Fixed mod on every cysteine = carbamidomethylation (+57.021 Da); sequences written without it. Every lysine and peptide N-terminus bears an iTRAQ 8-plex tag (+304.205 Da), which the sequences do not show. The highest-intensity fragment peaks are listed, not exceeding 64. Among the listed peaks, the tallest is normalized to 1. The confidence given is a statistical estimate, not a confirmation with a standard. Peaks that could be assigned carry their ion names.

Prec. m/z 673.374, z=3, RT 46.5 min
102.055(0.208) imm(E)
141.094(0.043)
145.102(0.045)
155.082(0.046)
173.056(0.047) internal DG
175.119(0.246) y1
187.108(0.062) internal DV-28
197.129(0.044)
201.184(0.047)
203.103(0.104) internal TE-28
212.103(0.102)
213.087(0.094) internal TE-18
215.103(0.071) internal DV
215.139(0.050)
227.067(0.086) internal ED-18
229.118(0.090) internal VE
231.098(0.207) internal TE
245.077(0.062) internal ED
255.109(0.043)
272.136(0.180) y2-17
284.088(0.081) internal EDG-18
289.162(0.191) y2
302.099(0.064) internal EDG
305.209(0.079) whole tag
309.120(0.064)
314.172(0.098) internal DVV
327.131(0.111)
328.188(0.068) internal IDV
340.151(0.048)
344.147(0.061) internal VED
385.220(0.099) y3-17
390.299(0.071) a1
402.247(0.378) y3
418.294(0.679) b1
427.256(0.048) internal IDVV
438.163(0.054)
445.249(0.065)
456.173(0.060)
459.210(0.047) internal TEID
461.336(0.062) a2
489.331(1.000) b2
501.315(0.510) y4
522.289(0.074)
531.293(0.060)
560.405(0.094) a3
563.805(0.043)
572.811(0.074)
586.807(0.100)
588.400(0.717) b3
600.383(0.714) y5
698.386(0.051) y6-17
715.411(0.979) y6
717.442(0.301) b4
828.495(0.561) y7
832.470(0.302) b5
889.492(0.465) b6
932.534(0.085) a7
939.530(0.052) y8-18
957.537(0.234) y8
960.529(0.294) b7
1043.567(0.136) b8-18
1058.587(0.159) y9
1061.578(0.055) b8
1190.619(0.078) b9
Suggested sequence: LAVEDGATEIDVVINR
Reliability: 99%
Other candidates: none
PTMs: only the fixed ones | Chemical formula: C80[13C]7H148N23[15N]O30 | Monoisotopic mass: 2017.0998 Da | Cleavages seen: 15 of 15 | From protein: deoxyribose-phosphate aldolase (Dera, F1M1H0) | Residues: 145-160 | Measured neutral mass: 2017.100 Da

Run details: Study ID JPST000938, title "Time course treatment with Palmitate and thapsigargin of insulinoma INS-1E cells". The biological material was derived from Rattus rattus. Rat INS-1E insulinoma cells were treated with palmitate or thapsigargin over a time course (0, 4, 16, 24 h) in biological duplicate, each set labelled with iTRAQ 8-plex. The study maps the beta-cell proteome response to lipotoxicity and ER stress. Recorded for this sample: material: INS-1E insulinoma cells; strain: INS-1E. Cleavage enzyme: trypsin. MS/MS on LTQ Orbitrap Velos, fragmentation by HCD.